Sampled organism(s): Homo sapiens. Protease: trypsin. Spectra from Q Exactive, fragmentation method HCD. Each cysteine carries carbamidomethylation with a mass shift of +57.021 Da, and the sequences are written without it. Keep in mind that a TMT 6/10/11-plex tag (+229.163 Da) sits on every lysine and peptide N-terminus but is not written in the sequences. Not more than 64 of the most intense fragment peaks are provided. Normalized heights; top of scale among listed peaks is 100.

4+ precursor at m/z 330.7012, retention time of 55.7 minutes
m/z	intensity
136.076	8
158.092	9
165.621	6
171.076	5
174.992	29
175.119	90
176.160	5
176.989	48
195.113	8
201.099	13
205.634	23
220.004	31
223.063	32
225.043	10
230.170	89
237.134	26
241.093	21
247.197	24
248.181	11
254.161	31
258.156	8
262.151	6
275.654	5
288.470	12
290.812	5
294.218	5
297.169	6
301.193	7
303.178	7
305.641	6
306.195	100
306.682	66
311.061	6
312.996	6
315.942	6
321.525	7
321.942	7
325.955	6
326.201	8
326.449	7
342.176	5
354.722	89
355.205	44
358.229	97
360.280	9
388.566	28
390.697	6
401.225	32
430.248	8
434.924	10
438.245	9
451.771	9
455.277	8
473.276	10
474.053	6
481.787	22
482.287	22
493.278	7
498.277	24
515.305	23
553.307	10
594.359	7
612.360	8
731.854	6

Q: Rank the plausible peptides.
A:
1) QPRPPPSRR	99%

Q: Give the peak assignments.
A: 306.195 (b3²⁺), 358.229 (b1), 175.119 (y1), 230.170 (whole tag), 354.722 (b4²⁺), 306.682 (y5²⁺), 355.205 (y6²⁺), 401.225 (y3-NH3), 254.161 (int(PR)), 498.277 (y4-NH3), 515.305 (y4), 482.287 (y8²⁺ iso1), 481.787 (y8²⁺), 473.276 (y8-NH3²⁺), 158.092 (y1-NH3), 438.245 (int(PPSR)), 451.771 (b6²⁺), 326.201 (precursor-H2O⁴⁺), 455.277 (b2), 612.360 (y5), 195.113 (int(PP)), 258.156 (y4²⁺), 326.449 (precursor-NH3⁴⁺), 321.525 (y8³⁺), 594.359 (b3-NH3)